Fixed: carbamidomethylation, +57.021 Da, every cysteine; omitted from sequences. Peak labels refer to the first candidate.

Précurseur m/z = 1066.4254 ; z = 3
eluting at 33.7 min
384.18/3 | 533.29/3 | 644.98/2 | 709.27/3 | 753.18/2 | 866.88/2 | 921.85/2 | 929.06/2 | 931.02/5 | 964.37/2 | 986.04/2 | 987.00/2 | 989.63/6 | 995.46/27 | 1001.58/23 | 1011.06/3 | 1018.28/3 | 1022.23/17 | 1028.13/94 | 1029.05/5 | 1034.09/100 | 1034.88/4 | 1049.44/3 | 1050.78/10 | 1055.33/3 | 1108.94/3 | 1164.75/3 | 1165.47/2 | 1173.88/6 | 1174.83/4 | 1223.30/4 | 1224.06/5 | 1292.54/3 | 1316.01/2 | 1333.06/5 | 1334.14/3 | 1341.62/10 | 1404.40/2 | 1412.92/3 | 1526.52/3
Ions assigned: y4 533.29; y10^2 644.98; y18^2 1108.94; y20^2 1223.30; b4 384.18; b7 753.18; b23^2 1333.06; y16-18^2 986.04; b9-17 964.37; b25-98^2 1412.92; y17-18^2 or y17-17^2 1050.78; parent-98^3 1034.09
Ranked matches:
1. [Gln->pyro-Glu]-QSNAS[Phospho]SDVEVEEKETNVS[Phospho]KEDTDQEEK (20%)
2. [Gln->pyro-Glu]-QSNAS[Phospho]SDVEVEEKETNVSKEDT[Phospho]DQEEK (15%)
3. [Gln->pyro-Glu]-QSNASS[Phospho]DVEVEEKETNVS[Phospho]KEDTDQEEK (10%)
4. [Gln->pyro-Glu]-QSNAS[Phospho]SDVEVEEKET[Phospho]NVSKEDTDQEEK (10%)
The peaks do not settle the modification site.

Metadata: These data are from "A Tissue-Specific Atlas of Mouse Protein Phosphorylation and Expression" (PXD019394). Material from Mus musculus was analysed. The sample: run type: fraction series; material: testis; extract: phosphopeptides, SCX-IMAC enrichment; fraction: 7. Proteolytic enzyme: trypsin. The fragmentation method was CID, and the measurements were made on LTQ Orbitrap. The fragment scans are low resolution (about ±0.5 m/z).